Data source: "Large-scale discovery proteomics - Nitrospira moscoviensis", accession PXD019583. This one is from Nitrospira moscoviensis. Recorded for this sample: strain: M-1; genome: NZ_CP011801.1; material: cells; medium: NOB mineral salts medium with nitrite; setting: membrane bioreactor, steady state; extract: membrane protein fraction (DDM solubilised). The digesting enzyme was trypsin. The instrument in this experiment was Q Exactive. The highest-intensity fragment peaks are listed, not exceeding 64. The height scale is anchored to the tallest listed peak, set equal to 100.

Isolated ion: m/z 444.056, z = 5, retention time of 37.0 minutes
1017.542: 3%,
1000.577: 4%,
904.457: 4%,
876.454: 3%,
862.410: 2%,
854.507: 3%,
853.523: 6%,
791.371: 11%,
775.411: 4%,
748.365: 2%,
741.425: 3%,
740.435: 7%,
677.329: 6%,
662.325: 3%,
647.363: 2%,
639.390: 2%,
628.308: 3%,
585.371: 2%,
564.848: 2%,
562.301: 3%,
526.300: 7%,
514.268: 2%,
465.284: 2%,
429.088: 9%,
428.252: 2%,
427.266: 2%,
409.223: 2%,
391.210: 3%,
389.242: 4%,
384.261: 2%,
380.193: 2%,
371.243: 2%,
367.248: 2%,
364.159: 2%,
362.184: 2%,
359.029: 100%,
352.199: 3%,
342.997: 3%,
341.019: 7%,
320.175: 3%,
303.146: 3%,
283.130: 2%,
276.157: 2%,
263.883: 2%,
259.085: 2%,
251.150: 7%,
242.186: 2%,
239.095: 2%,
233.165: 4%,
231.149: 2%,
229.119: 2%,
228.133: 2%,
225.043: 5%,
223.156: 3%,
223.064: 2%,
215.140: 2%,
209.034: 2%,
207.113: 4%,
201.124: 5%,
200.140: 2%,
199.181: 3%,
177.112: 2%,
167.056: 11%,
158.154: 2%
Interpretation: AYRLEDNIIKFLTIHLEK (confident, 99%)
Elemental formula: C103H166N26O28 | Calculated mass: 2215.2365 Da | Explained intensity: 15% | Bonds covered: 11 of 17 | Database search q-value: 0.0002 | Source protein: Small ribosomal subunit protein bS6 (rpsF, A0A0K2G8Z5) | Order not shown by the fragments: A1-R3, L4-D6, E17-K18
Assignments:
a2: 207.113
y2: 276.157
y3: 389.242
b3: 391.210
y7 2+: 427.266
y4: 526.300
y9 2+: 564.848
y5: 639.390
y6: 740.435
b6: 748.365
y7: 853.523
b7: 862.410
y8: 1000.577